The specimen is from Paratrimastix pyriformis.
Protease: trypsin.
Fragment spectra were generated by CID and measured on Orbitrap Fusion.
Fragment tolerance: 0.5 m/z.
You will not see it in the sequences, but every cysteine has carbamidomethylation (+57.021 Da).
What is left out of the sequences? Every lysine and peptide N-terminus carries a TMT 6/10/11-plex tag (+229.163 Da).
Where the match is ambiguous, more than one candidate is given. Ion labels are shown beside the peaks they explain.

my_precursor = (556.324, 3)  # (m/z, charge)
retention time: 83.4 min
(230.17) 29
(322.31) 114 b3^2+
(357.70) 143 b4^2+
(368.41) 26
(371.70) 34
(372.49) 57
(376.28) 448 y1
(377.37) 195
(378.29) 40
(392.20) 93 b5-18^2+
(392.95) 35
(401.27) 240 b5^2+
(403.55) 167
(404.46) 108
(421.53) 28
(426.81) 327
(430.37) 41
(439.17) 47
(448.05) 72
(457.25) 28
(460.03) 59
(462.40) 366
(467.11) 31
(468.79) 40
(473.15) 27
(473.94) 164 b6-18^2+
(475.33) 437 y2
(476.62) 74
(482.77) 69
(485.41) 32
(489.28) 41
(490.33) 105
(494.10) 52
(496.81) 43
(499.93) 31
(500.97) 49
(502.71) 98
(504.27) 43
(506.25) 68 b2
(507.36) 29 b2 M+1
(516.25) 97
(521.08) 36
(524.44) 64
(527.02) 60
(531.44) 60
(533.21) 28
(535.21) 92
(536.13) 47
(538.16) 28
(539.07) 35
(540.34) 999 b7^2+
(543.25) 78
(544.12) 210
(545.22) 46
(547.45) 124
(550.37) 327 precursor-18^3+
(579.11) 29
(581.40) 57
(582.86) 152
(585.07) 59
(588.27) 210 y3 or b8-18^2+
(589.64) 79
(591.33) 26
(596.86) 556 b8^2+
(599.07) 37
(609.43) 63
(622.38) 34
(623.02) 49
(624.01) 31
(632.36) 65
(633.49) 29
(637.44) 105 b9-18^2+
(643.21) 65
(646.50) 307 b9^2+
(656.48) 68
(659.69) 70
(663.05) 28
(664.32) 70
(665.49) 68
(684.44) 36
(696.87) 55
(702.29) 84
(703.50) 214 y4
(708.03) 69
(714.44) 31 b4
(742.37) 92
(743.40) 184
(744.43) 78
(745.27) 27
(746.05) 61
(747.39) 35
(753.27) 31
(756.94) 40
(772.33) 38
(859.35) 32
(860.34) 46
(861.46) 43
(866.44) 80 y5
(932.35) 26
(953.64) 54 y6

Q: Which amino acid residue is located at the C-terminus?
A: Residue: lysine (K).

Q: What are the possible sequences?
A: LYHASYDLVK
How sure: 99%
Alternatives: none close

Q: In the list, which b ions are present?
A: b2, b3, b4, b5, b7, b8 and b9.

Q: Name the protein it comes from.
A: arginine--tRNA ligase (PAPYR_3916, A0ABQ8UKX4), residues 457 to 466.

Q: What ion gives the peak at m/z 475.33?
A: For m/z 475.33, the assignment is y2: the last 2 residues (VK), charge 1+.